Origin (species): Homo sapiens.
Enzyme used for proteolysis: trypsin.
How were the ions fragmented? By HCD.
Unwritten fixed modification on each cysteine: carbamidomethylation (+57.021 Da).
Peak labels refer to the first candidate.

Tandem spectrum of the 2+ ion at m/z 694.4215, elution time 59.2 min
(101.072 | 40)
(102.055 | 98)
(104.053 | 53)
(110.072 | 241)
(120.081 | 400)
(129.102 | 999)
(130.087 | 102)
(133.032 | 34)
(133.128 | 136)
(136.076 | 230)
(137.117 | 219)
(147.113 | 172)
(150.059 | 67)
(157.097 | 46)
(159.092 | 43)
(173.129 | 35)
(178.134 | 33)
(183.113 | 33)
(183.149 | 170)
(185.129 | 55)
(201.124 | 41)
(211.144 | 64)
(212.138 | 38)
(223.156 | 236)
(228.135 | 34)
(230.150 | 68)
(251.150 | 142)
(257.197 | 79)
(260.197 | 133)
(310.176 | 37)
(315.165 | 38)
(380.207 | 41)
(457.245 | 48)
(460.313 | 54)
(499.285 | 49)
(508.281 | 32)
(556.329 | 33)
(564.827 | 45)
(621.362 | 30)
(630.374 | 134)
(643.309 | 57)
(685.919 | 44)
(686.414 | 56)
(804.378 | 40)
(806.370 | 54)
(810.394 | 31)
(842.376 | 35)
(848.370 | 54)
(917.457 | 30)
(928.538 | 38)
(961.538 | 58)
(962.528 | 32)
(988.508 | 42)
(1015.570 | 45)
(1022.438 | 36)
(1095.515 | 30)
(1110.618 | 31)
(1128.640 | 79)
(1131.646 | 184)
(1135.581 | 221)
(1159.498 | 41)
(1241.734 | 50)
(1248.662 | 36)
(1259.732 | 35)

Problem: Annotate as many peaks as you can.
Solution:
- 102.055: imm. E
- 129.102: y1-H2O
- 130.087: y1-NH3
- 147.113: y1
- 257.197: b2
- 260.197: y2
- 460.313: y4
- 499.285: b9-H2O 2+
- 508.281: b9 2+
- 564.827: b10 2+
- 621.362: b11 2+
- 630.374: y11 2+
- 928.538: b8
- 961.538: y8
- 1015.570: b9
- 1128.640: b10
- 1131.646: y10
- 1241.734: b11
- 1259.732: y11

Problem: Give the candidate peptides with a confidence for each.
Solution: KKGLECLVSILK, 0.99

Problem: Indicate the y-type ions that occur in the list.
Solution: y1, y2, y4, y8, y10 and y11.